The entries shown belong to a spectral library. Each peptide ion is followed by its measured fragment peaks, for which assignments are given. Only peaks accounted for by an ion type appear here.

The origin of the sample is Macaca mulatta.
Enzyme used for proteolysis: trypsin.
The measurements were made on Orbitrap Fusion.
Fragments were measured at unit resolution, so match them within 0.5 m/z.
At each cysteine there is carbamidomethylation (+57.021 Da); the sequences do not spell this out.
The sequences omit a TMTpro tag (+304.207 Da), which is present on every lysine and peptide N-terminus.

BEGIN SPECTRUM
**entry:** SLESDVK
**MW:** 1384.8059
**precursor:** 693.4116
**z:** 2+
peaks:
{"mz": 392.22, "int": 10} b1
{"mz": 451.33, "int": 27} y1
{"mz": 550.36, "int": 87} y2
{"mz": 551.32, "int": 10} y2 13C
{"mz": 634.33, "int": 29} b3
{"mz": 665.34, "int": 9} y3
{"mz": 684.36, "int": 36} precursor-H2O^2
{"mz": 752.40, "int": 29} y4
{"mz": 836.41, "int": 100} b5
{"mz": 837.42, "int": 20} b5 13C
{"mz": 881.48, "int": 14} y5
{"mz": 935.47, "int": 29} b6
{"mz": 994.57, "int": 16} y6
END SPECTRUM
Estimated confidence: confident

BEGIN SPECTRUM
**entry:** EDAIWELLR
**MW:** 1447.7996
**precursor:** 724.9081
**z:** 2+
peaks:
{"mz": 401.27, "int": 19} y3
{"mz": 549.21, "int": 78} b2
{"mz": 620.26, "int": 12} b3
{"mz": 715.79, "int": 28} precursor-H2O^2
{"mz": 716.31, "int": 18} y5
{"mz": 733.32, "int": 35} b4
{"mz": 900.47, "int": 100} y7
{"mz": 901.46, "int": 33} y7 13C
{"mz": 1015.48, "int": 27} y8
{"mz": 1016.45, "int": 13} y8 13C
{"mz": 1048.46, "int": 39} b6
{"mz": 1161.49, "int": 28} b7
{"mz": 1274.60, "int": 23} b8
END SPECTRUM
Estimated confidence: confident